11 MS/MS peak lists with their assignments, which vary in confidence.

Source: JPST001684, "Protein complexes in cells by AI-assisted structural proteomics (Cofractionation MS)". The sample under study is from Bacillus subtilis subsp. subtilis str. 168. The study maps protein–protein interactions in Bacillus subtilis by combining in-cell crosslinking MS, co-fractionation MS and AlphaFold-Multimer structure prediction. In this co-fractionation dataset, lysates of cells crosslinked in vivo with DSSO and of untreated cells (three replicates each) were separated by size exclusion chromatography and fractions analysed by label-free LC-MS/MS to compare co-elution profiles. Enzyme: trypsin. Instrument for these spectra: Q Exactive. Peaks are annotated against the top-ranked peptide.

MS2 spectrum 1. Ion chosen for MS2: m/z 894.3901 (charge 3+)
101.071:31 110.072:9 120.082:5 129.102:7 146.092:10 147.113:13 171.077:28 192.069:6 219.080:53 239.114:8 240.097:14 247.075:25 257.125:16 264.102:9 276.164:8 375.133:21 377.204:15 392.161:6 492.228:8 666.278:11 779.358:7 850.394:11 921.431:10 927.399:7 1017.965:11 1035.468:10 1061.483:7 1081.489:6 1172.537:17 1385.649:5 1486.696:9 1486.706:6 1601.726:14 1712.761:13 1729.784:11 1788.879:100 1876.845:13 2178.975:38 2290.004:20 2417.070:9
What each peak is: 147.113 (y1), 377.204 (y3), 492.228 (y4), 666.278 (y5), 779.358 (y6), 850.394 (y7), 921.431 (y8), 1035.468 (y9), 1172.537 (y10), 1385.649 (y13), 1486.696 (y14), 1601.726 (y15), 1729.784 (y16), 1876.845 (y17), 1017.965 (y19++), 1061.483 (y20++), 2178.975 (y21), 247.075 (b2), 375.133 (b3), 129.102 (y1-H2O), 1712.761 (y16-NH3), 1081.489 (y21-NH3++), 2290.004 (y22-NH3), 2417.070 (y23-H2O), 219.080 (a2), 257.125 (QQ internal), 101.071 (imm. Q), 110.072 (imm. H), 120.082 (imm. F)
First choice: DMQQGSGTFQDTGGVHNAALC[+71.0371]DTEK (good)
From protein: Sulfur carrier protein FdhD (fdhD, P39756)

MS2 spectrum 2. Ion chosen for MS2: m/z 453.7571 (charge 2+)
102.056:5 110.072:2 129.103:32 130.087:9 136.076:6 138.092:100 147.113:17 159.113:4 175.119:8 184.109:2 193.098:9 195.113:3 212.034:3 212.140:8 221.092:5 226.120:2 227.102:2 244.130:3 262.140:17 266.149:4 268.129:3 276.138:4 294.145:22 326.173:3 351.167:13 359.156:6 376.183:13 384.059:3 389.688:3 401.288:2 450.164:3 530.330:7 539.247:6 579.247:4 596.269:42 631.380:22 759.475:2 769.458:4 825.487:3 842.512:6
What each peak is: 175.119 (y1), 401.288 (y3), 530.330 (y4), 631.380 (y5), 759.475 (y6), 276.138 (b2), 212.140 (b2-CH4SO), 102.056 (imm. E)
First choice: M[Oxidation]KTELIR (good)
Mass error: -0.9 ppm
From protein: Bifunctional oligoribonuclease and PAP phosphatase NrnA (nrnA, O34600)
Residues whose order the peaks leave open: none

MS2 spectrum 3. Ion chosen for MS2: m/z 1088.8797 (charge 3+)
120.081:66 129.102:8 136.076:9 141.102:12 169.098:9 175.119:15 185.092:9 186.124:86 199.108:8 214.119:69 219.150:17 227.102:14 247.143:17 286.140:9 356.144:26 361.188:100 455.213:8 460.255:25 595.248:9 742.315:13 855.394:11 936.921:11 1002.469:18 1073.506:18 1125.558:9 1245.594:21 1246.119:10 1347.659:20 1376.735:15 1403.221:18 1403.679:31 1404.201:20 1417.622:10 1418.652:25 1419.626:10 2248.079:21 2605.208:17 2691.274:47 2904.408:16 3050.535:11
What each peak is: 175.119 (y1), 1376.735 (y11), 2248.079 (y18), 1245.594 (y20++), 2605.208 (y21), 2904.408 (y24), 214.119 (b2), 361.188 (b3), 460.255 (b4), 186.124 (a2), 219.150 (VF-CO internal), 247.143 (VF internal), 120.081 (imm. F), 136.076 (imm. Y)
First choice: NVFVLSDEIYSELTYDRPHYSIATYLR (good)
Mass error: +1.0 ppm
From protein: Probable N-acetyl-LL-diaminopimelate aminotransferase (dapX, P16524)
Residues whose order the peaks leave open: N1-V2, L5-S6, E8-I9, Y10-D16, R17-L26

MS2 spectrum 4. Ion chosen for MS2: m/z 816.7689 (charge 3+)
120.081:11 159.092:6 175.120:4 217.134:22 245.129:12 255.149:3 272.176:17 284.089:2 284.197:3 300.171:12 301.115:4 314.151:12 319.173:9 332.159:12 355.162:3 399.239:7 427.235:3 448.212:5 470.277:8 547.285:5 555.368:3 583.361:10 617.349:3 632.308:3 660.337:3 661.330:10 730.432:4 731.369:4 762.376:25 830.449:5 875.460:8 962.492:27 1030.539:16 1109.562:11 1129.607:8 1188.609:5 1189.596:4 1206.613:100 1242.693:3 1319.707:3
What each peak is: 175.120 (y1), 319.173 (y3), 448.212 (y4), 547.285 (y5), 661.330 (y6), 762.376 (y7), 875.460 (y8), 962.492 (y9), 1109.562 (y10), 1206.613 (y11), 1319.707 (y12), 300.171 (b2), 399.239 (b3), 470.277 (b4), 583.361 (b5), 730.432 (b6), 1030.539 (b9), 1129.607 (b10), 1242.693 (b11), 1188.609 (y11-H2O), 1189.596 (y11-NH3), 272.176 (a2), 555.368 (a5), 217.134 (PF-CO internal), 245.129 (PF internal), 284.197 (IVA internal), 301.115 (GQD internal), 314.151 (PFS-H2O internal), 332.159 (PFS internal), 660.337 (PFSITN internal), 120.081 (imm. F), 159.092 (imm. W)
First choice: WIVALFGQDVIPFSITNVESGR (firm)
Mass error: -0.0 ppm
From protein: Glycine--tRNA ligase beta subunit (glyS, P54381)
Residues whose order the peaks leave open: W1-I2, G7-D9, S20-G21

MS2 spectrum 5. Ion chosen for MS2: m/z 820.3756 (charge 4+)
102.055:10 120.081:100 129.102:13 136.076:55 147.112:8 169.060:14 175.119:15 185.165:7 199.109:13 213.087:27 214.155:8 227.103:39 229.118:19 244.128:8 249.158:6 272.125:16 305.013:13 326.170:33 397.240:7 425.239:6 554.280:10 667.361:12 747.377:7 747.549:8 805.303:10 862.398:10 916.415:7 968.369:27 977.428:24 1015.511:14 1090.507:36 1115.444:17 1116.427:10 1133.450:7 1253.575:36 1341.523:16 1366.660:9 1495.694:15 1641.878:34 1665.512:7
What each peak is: 175.119 (y1), 747.377 (y5), 862.398 (y6), 977.428 (y7), 1090.507 (y8), 1253.575 (y9), 1366.660 (y10), 1495.694 (y11), 1133.450 (b9), 169.060 (b2-H2O), 805.303 (b7-H2O), 968.369 (b8-H2O), 1115.444 (b9-H2O), 1116.427 (b9-NH3), 1341.523 (b11-H2O), 102.055 (a1), 199.109 (PE-CO internal), 213.087 (PD internal), 227.103 (PE internal), 229.118 (DL internal), 326.170 (PDL internal), 425.239 (PDLV internal), 554.280 (PDLVE internal), 667.361 (PDLVEL internal), 120.081 (imm. F), 136.076 (imm. Y)
First choice: EGSDDYRYFPEPDLVELYIDDEWKER (good)
Mass error: +0.2 ppm
From protein: Aspartyl/glutamyl-tRNA(Asn/Gln) amidotransferase subunit B (gatB, O30509)
Residues whose order the peaks leave open: E1-F9, P10-V15, E22-E25

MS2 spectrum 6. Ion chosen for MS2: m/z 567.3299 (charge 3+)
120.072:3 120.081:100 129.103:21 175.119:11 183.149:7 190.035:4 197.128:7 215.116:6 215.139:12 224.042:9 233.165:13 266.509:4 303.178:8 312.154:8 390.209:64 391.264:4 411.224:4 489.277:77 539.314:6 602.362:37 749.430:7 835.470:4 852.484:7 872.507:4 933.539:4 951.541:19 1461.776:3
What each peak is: 175.119 (y1), 303.178 (y3), 390.209 (y4), 489.277 (y5), 602.362 (y6), 749.430 (y7), 852.484 (b8), 215.116 (y2-NH3), 933.539 (b9-H2O), 215.139 (a2), 197.128 (PV internal), 312.154 (PVD internal), 411.224 (PVDV internal), 120.081 (imm. F)
First choice: ELGLKPVDVFLVSAGR (good)
Mass error: +0.6 ppm
From protein: Uncharacterized protein YqeH (yqeH, P54453)
Residues whose order the peaks leave open: E1-D8, A14-G15

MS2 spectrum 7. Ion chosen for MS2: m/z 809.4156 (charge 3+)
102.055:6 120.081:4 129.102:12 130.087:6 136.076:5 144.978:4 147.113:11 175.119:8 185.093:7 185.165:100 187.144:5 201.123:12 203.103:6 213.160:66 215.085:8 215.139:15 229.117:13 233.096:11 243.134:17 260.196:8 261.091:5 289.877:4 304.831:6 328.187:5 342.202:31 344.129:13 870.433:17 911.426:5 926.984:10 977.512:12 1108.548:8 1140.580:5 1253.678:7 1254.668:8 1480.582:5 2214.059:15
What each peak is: 147.113 (y1), 260.196 (y2), 1140.580 (y9), 1253.678 (y10), 870.433 (y14++), 926.984 (y15++), 977.512 (y16++), 2214.059 (y18), 213.160 (b2), 342.202 (b3), 129.102 (y1-H2O), 130.087 (y1-NH3), 185.165 (a2), 187.144 (TI-CO internal), 201.123 (LS internal), 215.085 (MT-H2O internal), 215.139 (TI internal), 229.117 (LD internal), 233.096 (MT internal), 243.134 (LE internal), 261.091 (EM internal), 102.055 (imm. E), 136.076 (imm. Y)
First choice: VLEMTIEELDLSVRSYNC[+71.0371]LK (good)
From protein: DNA-directed RNA polymerase subunit alpha (rpoA, P20429)

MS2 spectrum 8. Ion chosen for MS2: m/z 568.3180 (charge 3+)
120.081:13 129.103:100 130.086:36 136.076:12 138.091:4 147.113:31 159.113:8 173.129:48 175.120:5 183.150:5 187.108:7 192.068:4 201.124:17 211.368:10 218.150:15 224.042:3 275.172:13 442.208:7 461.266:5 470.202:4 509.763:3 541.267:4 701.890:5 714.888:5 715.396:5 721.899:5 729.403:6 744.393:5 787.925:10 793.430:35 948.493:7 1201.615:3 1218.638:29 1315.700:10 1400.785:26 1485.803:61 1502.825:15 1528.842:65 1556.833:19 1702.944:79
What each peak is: 147.113 (y1), 218.150 (y2), 275.172 (y3), 138.091 (y3++), 1502.825 (y14), 201.124 (b2), 1218.638 (b11), 1315.700 (b12), 714.888 (b13++), 1485.803 (b14), 1556.833 (b15), 129.103 (y1-H2O), 130.086 (y1-NH3), 1201.615 (b11-NH3), 173.129 (a2), 1528.842 (a15), 1702.944 (p), 120.081 (imm. F), 715.396 (b13++ M+1)
First choice: SIAGFRLREGMPIGAK (good)
Mass error: -1.6 ppm
From protein: Large ribosomal subunit protein uL5 (rplE, P12877)
Residues whose order the peaks leave open: S1-I2, A3-M11

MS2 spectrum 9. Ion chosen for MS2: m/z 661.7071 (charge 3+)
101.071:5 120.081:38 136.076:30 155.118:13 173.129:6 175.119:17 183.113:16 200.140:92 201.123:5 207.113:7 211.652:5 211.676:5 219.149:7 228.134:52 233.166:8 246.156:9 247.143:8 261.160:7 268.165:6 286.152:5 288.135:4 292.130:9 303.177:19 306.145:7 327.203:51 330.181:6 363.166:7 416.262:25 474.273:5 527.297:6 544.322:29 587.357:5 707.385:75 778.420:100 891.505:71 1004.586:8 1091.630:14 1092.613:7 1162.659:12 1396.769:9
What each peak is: 175.119 (y1), 246.156 (y2), 303.177 (y3), 416.262 (y4), 544.322 (y5), 707.385 (y6), 778.420 (y7), 891.505 (y8), 1004.586 (y9), 1091.630 (y10), 1162.659 (y11), 1396.769 (y13), 228.134 (b2), 327.203 (b3), 474.273 (b4), 587.357 (b5), 1092.613 (b10), 286.152 (y3-NH3), 527.297 (y5-NH3), 200.140 (a2), 173.129 (LS-CO internal), 183.113 (LS-H2O internal), 201.123 (LS internal), 219.149 (VF-CO internal), 233.166 (FL-CO internal), 247.143 (VF internal), 261.160 (FL internal), 288.135 (SFA-H2O internal), 292.130 (YQ internal), 306.145 (SFA internal), 363.166 (AYQ internal), 101.071 (imm. Q), 120.081 (imm. F), 136.076 (imm. Y)
First choice: NLVFLSFASILAYQIGAR (firm)
Mass error: +0.3 ppm
From protein: 7-cyano-7-deazaguanine synthase (queC, O31675)
Residues whose order the peaks leave open: N1-L2, S6-F7

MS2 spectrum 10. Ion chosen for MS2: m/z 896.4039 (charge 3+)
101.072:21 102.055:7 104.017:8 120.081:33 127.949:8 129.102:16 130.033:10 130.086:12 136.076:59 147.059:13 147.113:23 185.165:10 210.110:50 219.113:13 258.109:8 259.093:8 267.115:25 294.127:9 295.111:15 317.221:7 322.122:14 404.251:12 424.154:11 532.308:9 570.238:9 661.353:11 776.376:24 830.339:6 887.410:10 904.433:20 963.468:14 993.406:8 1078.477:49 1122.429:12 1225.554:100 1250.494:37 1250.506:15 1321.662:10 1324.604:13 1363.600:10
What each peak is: 147.113 (y1), 317.221 (y3), 404.251 (y4), 532.308 (y5), 661.353 (y6), 776.376 (y7), 904.433 (y8), 1078.477 (y9), 1225.554 (y10), 1324.604 (y11), 295.111 (b2), 424.154 (b3), 830.339 (b6), 993.406 (b7), 1122.429 (b8), 1250.506 (b9), 1363.600 (b10), 129.102 (y1-H2O), 130.086 (y1-NH3), 887.410 (y8-NH3), 267.115 (a2), 258.109 (EQ internal), 294.127 (FC[+71.0371]-CO internal), 322.122 (FC[+71.0371] internal), 101.072 (imm. Q), 102.055 (imm. E), 120.081 (imm. F), 136.076 (imm. Y)
First choice: YMEKYDYEQLVFC[+71.0371]QDEQSGLK (good)
From protein: Leucine dehydrogenase (yqiT, P54531)

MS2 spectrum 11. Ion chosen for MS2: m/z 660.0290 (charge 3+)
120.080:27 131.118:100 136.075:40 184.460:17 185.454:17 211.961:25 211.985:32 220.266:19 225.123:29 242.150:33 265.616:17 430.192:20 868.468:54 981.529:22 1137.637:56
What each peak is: 868.468 (y7), 981.529 (y8), 1137.637 (y10), 242.150 (b2), 225.123 (b2-NH3), 430.192 (SDNL internal)
First choice: LQSDNLAVGVISHVQELR (tentative)